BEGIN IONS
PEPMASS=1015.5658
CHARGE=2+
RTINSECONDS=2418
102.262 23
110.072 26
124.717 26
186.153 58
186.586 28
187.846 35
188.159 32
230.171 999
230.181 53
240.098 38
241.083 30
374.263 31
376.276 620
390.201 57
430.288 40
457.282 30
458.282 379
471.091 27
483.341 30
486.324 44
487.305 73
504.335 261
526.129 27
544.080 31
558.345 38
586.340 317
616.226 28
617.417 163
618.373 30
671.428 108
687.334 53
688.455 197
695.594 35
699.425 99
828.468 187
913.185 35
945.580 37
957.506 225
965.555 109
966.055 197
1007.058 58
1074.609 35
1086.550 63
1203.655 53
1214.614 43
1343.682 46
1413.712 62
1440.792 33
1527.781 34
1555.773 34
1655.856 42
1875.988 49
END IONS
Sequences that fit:
1. [+229.1629]-K[+100.0160]QLEEEQQALQK[+229.1629] - highly likely, 90%
Mass error: +3.6 ppm
Intensity explained: 73%
Backbone bonds with an ion: 11 of 11
Protein: Tropomyosin beta chain (Tpm2, P58774)
Residues: 37-48
Protein's organism: Mus musculus
Specificity: one end was not made by the enzyme
Residues the ladder does not order: none
Peak assignments: 230.171 is whole tag; 376.276 is y1; 430.288 is a1; 458.282 is b1; 486.324 is y2-H2O; 487.305 is y2-NH3; 504.335 is y2; 558.345 is a2; 586.340 is b2; 617.417 is y3; 671.428 is a3; 688.455 is y4; 699.425 is b3; 828.468 is b4; 957.506 is b5; 1007.058 is parent-NH3++; 1086.550 is b6; 1214.614 is b7; 1413.712 is b9

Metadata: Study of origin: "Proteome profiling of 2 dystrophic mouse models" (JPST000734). Source organism: Mus musculus. Conditions of this sample: strain: C57BL/6 background; material: tibialis anterior muscle; health: mixed: healthy and Duchenne muscular dystrophy models; time: 80 weeks of age; multiplexed genotypes: wild type, mdx, mdx52 (3 mice each); fraction: IEF fraction 27. The digest was prepared with trypsin. MS2 spectra: HCD, acquired on Q Exactive.